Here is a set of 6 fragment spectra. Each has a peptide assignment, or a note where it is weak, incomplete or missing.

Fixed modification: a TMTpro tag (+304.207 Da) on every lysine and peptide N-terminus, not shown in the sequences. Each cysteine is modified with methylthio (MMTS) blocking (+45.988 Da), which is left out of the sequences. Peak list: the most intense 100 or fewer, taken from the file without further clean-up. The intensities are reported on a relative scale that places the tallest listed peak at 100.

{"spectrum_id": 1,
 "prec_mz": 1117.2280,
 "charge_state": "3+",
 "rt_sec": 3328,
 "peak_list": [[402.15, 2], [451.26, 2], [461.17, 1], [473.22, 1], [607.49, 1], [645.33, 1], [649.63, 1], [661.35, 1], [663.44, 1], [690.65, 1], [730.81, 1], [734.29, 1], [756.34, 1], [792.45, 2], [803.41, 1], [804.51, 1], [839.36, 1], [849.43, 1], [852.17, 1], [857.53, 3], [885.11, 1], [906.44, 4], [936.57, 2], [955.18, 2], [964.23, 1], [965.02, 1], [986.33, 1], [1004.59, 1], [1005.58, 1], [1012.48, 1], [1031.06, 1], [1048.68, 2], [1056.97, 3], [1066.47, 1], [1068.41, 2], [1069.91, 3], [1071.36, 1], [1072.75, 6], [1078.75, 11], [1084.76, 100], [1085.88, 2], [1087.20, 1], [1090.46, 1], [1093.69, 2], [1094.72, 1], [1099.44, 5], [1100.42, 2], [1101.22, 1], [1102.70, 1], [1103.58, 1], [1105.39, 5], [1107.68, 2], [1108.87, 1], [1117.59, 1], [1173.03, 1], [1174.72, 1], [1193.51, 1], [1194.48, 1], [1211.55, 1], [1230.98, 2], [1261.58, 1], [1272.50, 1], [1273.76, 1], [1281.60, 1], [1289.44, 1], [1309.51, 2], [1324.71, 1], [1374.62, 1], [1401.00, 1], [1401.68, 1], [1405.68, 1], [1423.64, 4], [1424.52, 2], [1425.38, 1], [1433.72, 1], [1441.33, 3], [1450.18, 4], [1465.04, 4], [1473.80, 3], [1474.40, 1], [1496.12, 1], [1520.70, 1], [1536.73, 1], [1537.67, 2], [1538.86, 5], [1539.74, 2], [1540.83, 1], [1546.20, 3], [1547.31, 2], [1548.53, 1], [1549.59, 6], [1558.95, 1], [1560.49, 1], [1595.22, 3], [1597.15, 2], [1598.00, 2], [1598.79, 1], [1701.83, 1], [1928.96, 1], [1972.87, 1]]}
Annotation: 451.26 y1, 1105.39 y8, 906.44 y14++, 1069.91 y17++, 1473.80 y26++, 792.45 b5, 1423.64 b12, 1538.86 b13, 1450.18 b26++, 857.53 y14-H3PO4++, 1441.33 b26-H2O++, 1084.76 prec-H3PO4+++, 1424.52 b12 iso1, 1539.74 b13 iso1
Possible identities:
1. VTGTEGSSSTLVDYTSTSS[Phospho]TGGSPVRK (0.30)
2. VTGTEGSSSTLVDYTSTS[Phospho]STGGSPVRK (0.25)
3. VTGTEGSSSTLVDYTST[Phospho]SSTGGSPVRK (0.15)
4. VTGTEGSSSTLVDYTS[Phospho]TSSTGGSPVRK (0.10)
The site of the modification is ambiguous.

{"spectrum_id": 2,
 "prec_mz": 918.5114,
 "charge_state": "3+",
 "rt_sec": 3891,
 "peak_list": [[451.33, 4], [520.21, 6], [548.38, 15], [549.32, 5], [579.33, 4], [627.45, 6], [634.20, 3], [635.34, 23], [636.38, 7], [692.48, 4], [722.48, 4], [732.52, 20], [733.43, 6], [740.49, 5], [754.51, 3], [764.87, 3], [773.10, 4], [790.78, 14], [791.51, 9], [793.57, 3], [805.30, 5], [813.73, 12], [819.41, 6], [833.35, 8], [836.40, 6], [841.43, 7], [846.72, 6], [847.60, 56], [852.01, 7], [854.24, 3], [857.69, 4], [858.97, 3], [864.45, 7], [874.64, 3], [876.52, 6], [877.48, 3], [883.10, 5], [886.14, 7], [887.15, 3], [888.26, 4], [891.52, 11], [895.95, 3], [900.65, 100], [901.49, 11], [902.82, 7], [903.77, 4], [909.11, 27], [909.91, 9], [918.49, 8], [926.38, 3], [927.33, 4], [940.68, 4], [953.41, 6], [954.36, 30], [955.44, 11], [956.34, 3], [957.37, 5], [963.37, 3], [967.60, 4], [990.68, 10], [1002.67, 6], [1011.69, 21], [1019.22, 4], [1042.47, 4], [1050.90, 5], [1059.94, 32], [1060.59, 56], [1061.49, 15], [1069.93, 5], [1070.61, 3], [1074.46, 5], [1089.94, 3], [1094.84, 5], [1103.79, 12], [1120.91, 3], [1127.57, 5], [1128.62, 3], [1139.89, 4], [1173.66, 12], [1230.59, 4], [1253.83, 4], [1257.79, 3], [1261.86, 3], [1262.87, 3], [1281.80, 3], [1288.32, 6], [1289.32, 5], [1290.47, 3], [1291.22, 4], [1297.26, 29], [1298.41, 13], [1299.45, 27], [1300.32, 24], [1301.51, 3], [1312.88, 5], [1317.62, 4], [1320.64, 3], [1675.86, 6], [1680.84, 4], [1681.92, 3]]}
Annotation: 451.33 y1, 548.38 y2, 732.52 y4, 819.41 y5, 876.52 y6, 1060.59 y8, 1173.66 y9, 852.01 y11++, 900.65 y12++, 520.21 b2, 692.48 b4, 841.43 b5, 954.36 b6, 790.78 b9++, 847.60 b10++, 895.95 b11++, 1011.69 b14++, 1103.79 b16++, 891.52 y12-H2O++, 635.34 b3 or y3, 1059.94 b15++ or y15++, 549.32 y2 iso1, 733.43 y4 iso1, 877.48 y6 iso1, 955.44 b6 iso1, 1061.49 y8 iso1
Possible identities:
1. SQN[Deamidated]GCIPPKLPSGSPSPK (0.95)
Calculated mass: 2752.5073 Da
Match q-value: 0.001
Stretches of unproven order: S1-Q2, N3-G4, P8-K9, P15-S16

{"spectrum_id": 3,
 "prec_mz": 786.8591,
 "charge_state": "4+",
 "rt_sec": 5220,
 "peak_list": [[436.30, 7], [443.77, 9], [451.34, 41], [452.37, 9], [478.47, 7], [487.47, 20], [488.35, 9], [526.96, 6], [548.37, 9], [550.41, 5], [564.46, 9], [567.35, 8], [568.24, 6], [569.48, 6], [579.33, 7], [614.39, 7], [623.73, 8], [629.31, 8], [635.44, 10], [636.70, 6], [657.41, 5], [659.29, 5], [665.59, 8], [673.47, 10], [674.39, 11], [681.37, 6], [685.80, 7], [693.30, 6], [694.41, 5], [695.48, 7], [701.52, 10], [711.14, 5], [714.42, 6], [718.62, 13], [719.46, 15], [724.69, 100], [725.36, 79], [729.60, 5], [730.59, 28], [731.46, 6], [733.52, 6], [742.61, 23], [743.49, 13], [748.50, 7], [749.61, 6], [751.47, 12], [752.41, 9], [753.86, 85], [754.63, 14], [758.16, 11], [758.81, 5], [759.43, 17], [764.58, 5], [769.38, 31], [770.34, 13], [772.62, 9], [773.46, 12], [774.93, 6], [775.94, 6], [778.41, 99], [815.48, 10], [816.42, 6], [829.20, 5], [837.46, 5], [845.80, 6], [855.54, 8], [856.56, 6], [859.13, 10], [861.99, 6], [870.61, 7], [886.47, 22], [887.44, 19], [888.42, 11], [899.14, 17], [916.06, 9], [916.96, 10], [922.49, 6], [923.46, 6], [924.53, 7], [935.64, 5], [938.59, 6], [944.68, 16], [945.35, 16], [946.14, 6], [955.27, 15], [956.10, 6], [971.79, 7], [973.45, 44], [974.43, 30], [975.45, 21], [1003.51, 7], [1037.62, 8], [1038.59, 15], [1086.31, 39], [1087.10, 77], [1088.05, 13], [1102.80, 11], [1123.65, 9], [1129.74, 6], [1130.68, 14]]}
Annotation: no assignments
Possible identities: no peptide assigned

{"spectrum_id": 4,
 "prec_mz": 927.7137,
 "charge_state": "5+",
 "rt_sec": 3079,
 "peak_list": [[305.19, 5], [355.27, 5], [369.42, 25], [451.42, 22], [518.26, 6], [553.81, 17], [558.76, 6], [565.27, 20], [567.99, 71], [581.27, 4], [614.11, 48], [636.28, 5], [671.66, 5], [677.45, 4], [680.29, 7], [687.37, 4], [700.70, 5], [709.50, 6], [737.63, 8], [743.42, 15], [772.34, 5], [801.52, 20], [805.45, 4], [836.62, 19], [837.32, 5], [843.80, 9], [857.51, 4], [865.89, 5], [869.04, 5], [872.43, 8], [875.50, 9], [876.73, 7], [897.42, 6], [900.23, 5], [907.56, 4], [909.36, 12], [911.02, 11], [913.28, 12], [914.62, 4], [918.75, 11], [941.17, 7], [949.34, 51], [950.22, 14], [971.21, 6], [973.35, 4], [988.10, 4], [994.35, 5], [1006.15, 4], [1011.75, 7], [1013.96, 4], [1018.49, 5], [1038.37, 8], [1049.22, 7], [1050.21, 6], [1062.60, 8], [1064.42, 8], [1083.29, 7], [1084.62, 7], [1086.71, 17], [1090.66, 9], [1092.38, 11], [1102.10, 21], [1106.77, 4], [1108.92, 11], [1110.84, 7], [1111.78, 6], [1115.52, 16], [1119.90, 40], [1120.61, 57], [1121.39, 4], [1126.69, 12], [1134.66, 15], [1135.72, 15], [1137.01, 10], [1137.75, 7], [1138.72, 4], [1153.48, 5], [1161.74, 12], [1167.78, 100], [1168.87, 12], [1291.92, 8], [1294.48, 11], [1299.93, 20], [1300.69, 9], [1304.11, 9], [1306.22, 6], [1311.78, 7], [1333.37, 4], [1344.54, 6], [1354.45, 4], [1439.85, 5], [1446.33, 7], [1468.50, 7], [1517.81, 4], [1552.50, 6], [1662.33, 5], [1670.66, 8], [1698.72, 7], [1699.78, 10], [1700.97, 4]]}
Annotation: 451.42 y1, 565.27 y3, 614.11 y6++, 949.34 y12++, 1064.42 y14++, 1446.33 y18++, 1167.78 y24+++, 737.63 b1, 369.42 b1++, 1134.66 b5, 567.99 b5++, 801.52 b9++, 872.43 b11++, 836.62 b15+++, 913.28 b17+++, 709.50 a1
Possible identities:
1. KPNSVPQELAATTEKTEPNSQEDKN[Deamidated]DGGK (0.35)
2. KPNSVPQELAATTEKTEPNSQEDKNDGGK as its M+1 isotope (0.35)
3. KPNSVPQELAATTEKTEPN[Deamidated]SQEDKNDGGK (0.15)
4. KPNSVPQELAATTEKTEPNSQ[Deamidated]EDKNDGGK (0.05)
Deamidation and a 13C precursor both add about 1 Da.

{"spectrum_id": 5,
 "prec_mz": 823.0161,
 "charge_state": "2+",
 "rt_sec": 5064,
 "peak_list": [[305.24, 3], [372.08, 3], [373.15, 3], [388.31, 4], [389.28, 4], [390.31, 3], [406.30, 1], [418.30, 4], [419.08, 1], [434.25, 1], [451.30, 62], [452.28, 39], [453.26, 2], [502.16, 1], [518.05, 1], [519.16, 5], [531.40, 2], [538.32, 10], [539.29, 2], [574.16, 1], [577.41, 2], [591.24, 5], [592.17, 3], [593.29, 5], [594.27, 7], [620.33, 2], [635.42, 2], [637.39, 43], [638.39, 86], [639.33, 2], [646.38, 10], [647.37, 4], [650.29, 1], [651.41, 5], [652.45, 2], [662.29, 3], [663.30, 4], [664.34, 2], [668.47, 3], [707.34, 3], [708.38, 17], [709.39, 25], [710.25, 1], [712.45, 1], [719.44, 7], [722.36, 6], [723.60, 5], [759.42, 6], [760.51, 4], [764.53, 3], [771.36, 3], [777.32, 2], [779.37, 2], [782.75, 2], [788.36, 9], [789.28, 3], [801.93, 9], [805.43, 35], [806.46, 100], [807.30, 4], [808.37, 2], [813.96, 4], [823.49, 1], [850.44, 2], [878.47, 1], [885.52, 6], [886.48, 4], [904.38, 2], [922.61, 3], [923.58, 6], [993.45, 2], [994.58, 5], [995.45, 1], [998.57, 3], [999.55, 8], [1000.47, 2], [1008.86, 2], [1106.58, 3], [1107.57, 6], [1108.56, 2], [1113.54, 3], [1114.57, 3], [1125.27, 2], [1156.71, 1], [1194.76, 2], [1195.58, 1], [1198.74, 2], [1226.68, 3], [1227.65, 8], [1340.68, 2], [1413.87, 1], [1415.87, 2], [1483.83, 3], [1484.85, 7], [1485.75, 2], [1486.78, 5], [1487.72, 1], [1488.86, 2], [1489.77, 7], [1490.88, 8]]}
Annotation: 451.30 y1, 538.32 y2, 651.41 y3, 722.36 y4, 885.52 y5, 998.57 y6, 1113.54 y7, 1226.68 y8, 418.30 b1, 646.38 b3, 759.42 b4, 922.61 b5, 1106.58 b7, 539.29 y2 iso1, 647.37 b3 iso1, 652.45 y3 iso1
Possible identities:
1. ILDLYALSK as its M+1 isotope (0.90)
Calculated mass: 1643.0155 Da
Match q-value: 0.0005
Stretches of unproven order: none

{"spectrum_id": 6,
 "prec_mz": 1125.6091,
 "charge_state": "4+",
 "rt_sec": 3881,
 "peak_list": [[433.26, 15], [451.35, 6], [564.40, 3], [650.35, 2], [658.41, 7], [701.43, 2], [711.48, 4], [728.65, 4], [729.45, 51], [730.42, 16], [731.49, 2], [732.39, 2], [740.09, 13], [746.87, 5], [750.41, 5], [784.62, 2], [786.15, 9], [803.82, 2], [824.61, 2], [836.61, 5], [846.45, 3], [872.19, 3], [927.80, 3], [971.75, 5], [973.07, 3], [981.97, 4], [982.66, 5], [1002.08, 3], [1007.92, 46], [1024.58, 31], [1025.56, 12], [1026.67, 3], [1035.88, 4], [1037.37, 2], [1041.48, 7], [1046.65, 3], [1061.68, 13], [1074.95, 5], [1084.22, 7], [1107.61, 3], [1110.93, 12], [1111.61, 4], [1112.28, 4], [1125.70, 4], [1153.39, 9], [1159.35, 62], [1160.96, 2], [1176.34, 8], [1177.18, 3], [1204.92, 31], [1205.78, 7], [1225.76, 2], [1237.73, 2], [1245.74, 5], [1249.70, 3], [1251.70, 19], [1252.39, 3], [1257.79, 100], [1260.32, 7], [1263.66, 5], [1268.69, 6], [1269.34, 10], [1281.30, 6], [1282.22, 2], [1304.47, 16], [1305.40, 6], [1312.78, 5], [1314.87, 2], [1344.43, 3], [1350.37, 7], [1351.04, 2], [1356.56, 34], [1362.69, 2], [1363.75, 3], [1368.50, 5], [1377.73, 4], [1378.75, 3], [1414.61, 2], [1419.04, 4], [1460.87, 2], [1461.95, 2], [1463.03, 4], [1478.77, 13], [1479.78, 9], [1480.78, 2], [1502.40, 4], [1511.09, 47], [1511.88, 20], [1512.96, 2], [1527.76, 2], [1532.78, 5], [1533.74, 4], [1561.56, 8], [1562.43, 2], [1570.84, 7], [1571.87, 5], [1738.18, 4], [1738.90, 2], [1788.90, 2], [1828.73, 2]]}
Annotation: 451.35 y1, 564.40 y2, 824.61 y4, 1570.84 y10, 786.15 y10++, 1176.34 y18++, 1204.92 y19++, 1268.69 y20++, 1304.47 y21++, 1511.09 y25++, 1007.92 y25+++, 1561.56 y26++, 1159.35 y29+++, 1257.79 y32+++, 433.26 b1, 658.41 b3, 729.45 b4, 1024.58 b7, 1249.70 b9, 1377.73 b10, 1478.77 b11, 740.09 b11++, 1314.87 b23++, 1153.39 y29-H2O+++ or y29-NH3+++, 1251.70 y32-H2O+++ or y32-NH3+++, 730.42 b4 iso1, 1025.56 b7 iso1, 1479.78 b11 iso1, 1571.87 y10 iso1
Possible identities:
1. QPQAPPTPQQTPSTQAQGLPAQAQATPQHQQQLFLK as its M+1 isotope (0.95)
Calculated mass: 4497.4014 Da
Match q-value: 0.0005
Stretches of unproven order: P2-Q3, P5-T7, P8-Q9, P12-Q15, L19-A23, Q24-T26, P27-Q32, L33-F34

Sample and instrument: Organism(s): Homo sapiens. Experimental condition: strain: neuroblastoma cell line expressing inducible ALK-BirA*; material: cells; extract: streptavidin pull-down of biotinylated proteins. Proteolysis: trypsin. Fragmentation was carried out by CID, with Orbitrap Fusion Lumos as the instrument. Expect fragment mass errors of up to 0.5 m/z.